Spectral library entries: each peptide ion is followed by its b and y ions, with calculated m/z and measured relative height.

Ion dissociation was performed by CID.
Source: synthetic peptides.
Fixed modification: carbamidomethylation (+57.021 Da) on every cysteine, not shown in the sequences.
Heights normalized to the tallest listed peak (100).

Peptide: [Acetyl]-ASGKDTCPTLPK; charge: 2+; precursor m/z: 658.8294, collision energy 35
  1116.572;3.00 = y10+
  1073.493;66.99 = b10+
  1059.550;8.00 = y9+
  960.409;47.00 = b9+
  931.455;100.00 = y8+
  859.361;1.00 = b8+
  816.428;54.00 = y7+
  762.309;22.00 = b7+
  715.381;20.00 = y6+
  602.278;79.98 = b6+
  585.777;5.00 = b11++
  558.790;36.01 = y10++
  555.350;54.98 = y5+
  537.250;6.00 = b10++
  530.279;13.00 = y9++
  501.230;31.01 = b5+
  480.708;5.00 = b9++
  458.297;5.00 = y4+
  430.184;1.00 = b8++
  408.718;1.00 = y7++
  386.203;4.00 = b4+
  358.194;4.00 = y6++
  357.250;11.00 = y3+
  301.643;2.00 = b6++
  258.108;1.00 = b3+
  244.166;85.01 = y2+

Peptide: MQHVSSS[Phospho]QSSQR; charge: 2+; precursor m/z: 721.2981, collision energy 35
  1182.490;11.00 = y10+
  1139.419;1.00 = b10+
  1052.387;1.00 = b9+
  1045.431;11.00 = y9+
  965.355;3.00 = b8+
  946.363;62.01 = y8+
  859.331;10.00 = y7+
  772.299;8.00 = y6+
  670.298;3.00 = b6+
  655.778;5.00 = y11++
  634.242;4.00 = b11++
  605.300;12.00 = y5+
  591.749;100.00 = y10++
  583.266;34.01 = b5+
  496.234;48.00 = b4+
  477.242;9.00 = y4+
  397.165;31.01 = b3+
  390.210;6.00 = y3+
  303.178;2.00 = y2+
  260.106;2.00 = b2+

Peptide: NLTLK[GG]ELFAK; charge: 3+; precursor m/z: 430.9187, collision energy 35
  849.483;2.00 = y6+
  813.446;1.00 = b6+
  607.345;17.00 = y5+
  588.853;10.00 = y9++
  572.822;3.00 = b9++
  537.303;1.00 = b8++
  532.311;100.00 = y8++
  481.787;17.00 = y7++
  478.302;11.00 = y4+
  463.769;4.00 = b7++
  442.266;1.00 = b4+
  425.245;7.00 = y6++
  407.227;5.00 = b6++
  365.218;17.00 = y3+
  342.706;6.00 = b5++
  329.182;5.00 = b3+
  304.176;1.00 = y5++
  239.655;2.00 = y4++
  228.134;20.00 = b2+
  218.150;4.00 = y2+
  183.113;5.00 = y3++
  147.113;2.00 = y1+

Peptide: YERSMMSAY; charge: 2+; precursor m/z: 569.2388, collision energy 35
  974.407;1.00 = y8+
  956.396;100.00 = b8+
  885.359;35.01 = b7+
  845.364;12.00 = y7+
  798.327;41.99 = b6+
  689.263;3.00 = y6+
  667.287;12.00 = b5+
  602.231;1.00 = y5+
  536.246;6.00 = b4+
  487.707;7.00 = y8++
  478.702;62.99 = b8++
  471.191;9.00 = y4+
  449.214;7.00 = b3+
  443.183;3.00 = b7++
  340.150;12.00 = y3+
  293.113;7.00 = b2+
  268.627;4.00 = b4++
  253.118;18.01 = y2+
  182.081;29.00 = y1+

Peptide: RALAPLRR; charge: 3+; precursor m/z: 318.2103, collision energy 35
  622.404;8.00 = b6+
  612.394;2.00 = y5+
  541.357;9.00 = y4+
  509.319;2.00 = b5+
  444.304;7.00 = y3+
  412.267;70.02 = b4+
  398.761;100.00 = y7++
  389.756;81.98 = b7++
  363.243;26.00 = y6++
  341.230;46.00 = b3+
  331.220;9.00 = y2+
  311.705;11.00 = b6++
  306.701;13.00 = y5++
  271.182;46.00 = y4++
  255.163;4.00 = b5++
  228.146;6.00 = b2+
  222.656;3.00 = y3++
  206.637;2.00 = b4++
  175.119;62.99 = y1+
  171.118;2.00 = b3++
  166.114;2.00 = y2++

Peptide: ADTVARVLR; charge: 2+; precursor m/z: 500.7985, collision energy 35
  826.478;7.00 = b8+
  713.478;2.00 = y6+
  614.410;2.00 = y5+
  465.280;1.00 = y8++
  407.767;100.00 = y7++
  387.271;3.00 = y3+
  357.201;1.00 = b7++
  288.203;3.00 = y2+
  175.119;5.00 = y1+

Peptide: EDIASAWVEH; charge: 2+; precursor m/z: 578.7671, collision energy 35
  1001.457;15.00 = b9+
  872.415;8.00 = b8+
  799.373;36.01 = y7+
  773.346;20.00 = b7+
  728.336;100.00 = y6+
  641.304;64.99 = y5+
  587.267;11.00 = b6+
  570.267;85.99 = y4+
  516.230;21.00 = b5+
  514.246;7.00 = y9++
  456.732;4.00 = y8++
  429.198;26.00 = b4+
  400.190;2.00 = y7++
  384.188;37.99 = y3+
  358.161;28.00 = b3+
  285.119;8.00 = y2+
  245.077;2.00 = b2+

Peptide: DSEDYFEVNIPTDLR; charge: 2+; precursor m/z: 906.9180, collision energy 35
  1638.717;2.00 = b14+
  1366.700;1.00 = y11+
  1212.505;64.01 = b10+
  1203.637;10.00 = y10+
  1099.422;6.00 = b9+
  1056.568;10.00 = y9+
  985.379;13.00 = b8+
  927.526;14.00 = y8+
  886.310;8.00 = b7+
  828.457;26.00 = y7+
  757.268;5.00 = b6+
  714.414;11.00 = y6+
  610.199;4.00 = b5+
  602.322;20.00 = y10++
  601.330;100.00 = y5+
  288.203;5.00 = y2+

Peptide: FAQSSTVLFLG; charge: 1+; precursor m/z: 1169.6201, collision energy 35
  1094.588;100.00 = b10+
  981.504;42.99 = b9+
  951.515;1.00 = y9+
  834.436;15.00 = b8+
  721.352;8.00 = b7+

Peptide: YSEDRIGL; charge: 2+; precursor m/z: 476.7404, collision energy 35
  821.379;8.00 = b7+
  789.410;39.99 = y7+
  764.357;26.00 = b6+
  702.378;100.00 = y6+
  651.273;9.00 = b5+
  573.336;33.01 = y5+
  495.172;3.00 = b4+
  458.309;12.00 = y4+
  411.193;9.00 = b7++
  395.209;3.00 = y7++
  382.682;2.00 = b6++
  380.145;2.00 = b3+
  351.693;1.00 = y6++
  302.207;4.00 = y3+
  251.103;34.01 = b2+
  189.123;12.00 = y2+

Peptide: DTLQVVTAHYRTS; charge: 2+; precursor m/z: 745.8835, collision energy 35
  1274.685;1.00 = y11+
  1161.601;13.00 = y10+
  1128.568;13.00 = b10+
  1033.542;50.00 = y9+
  965.505;22.00 = b9+
  934.474;100.00 = y8+
  835.406;98.00 = y7+
  828.446;8.00 = b8+
  757.409;3.00 = b7+
  734.358;32.01 = y6+
  693.362;23.00 = b12++
  688.370;39.99 = y12++
  663.321;62.01 = y5+
  656.361;13.00 = b6+
  642.838;52.00 = b11++
  637.846;32.01 = y11++
  581.304;20.00 = y10++
  557.293;28.00 = b5+
  526.262;40.99 = y4+
  517.275;5.00 = y9++
  467.741;3.00 = y8++
  458.225;14.00 = b4+
  418.206;1.00 = y7++
  363.199;12.00 = y3+
  330.166;4.00 = b3+

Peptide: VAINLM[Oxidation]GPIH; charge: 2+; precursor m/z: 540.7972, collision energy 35
  981.519;4.00 = y9+
  925.518;9.00 = b9+
  910.482;30.00 = y8+
  797.397;81.01 = y7+
  715.381;6.00 = b7+
  683.354;39.99 = y6+
  658.359;23.00 = b6+
  570.270;66.02 = y5+
  511.324;16.00 = b5+
  491.263;21.00 = y9++
  455.744;100.00 = y8++
  423.235;64.99 = y4+
  399.202;9.00 = y7++
  398.240;17.00 = b4+
  366.214;11.00 = y3+
  342.181;2.00 = y6++
  285.639;3.00 = y5++
  284.197;9.00 = b3+
  171.113;8.00 = b2+
  156.077;3.00 = y1+

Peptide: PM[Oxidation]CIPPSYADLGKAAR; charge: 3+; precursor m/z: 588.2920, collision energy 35
  1245.659;3.00 = y12+
  1148.606;4.00 = y11+
  1051.553;1.00 = y10+
  964.521;7.00 = y9+
  962.411;5.00 = b8+
  833.408;4.00 = y15++
  801.458;8.00 = y8+
  799.348;4.00 = b7+
  794.879;2.00 = b15++
  759.890;28.00 = y14++
  730.421;8.00 = y7+
  712.316;2.00 = b6+
  679.875;11.00 = y13++
  623.333;100.00 = y12++
  615.394;7.00 = y6+
  574.807;9.00 = y11++
  526.280;3.00 = y10++
  518.210;18.99 = b4+
  502.310;14.00 = y5+
  482.764;24.00 = y9++
  445.288;4.00 = y4+
  405.126;5.00 = b3+
  401.233;4.00 = y8++
  365.714;4.00 = y7++
  317.193;4.00 = y3+
  308.200;7.00 = y6++
  251.658;1.00 = y5++
  246.156;4.00 = y2+
  245.095;7.00 = b2+
  175.119;1.00 = y1+

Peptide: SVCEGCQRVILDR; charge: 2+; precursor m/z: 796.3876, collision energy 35
  1417.656;100.00 = b12+
  1302.629;8.00 = b11+
  1189.545;16.00 = b10+
  1116.594;2.00 = y9+
  1076.461;7.00 = b9+
  1059.573;2.00 = y8+
  977.393;10.00 = b8+
  771.484;3.00 = y6+
  752.872;11.00 = y12++
  709.332;2.00 = b12++
  703.337;6.00 = y11++
  693.233;2.00 = b6+
  623.322;6.00 = y10++
  615.382;14.00 = y5+
  558.801;75.00 = y9++
  538.734;1.00 = b9++
  530.290;2.00 = y8++
  516.314;15.00 = y4+
  489.200;1.00 = b8++
  476.181;1.00 = b4+
  450.275;2.00 = y7++
  403.230;10.00 = y3+
  386.245;5.00 = y6++
  347.138;4.00 = b3+
  290.146;8.00 = y2+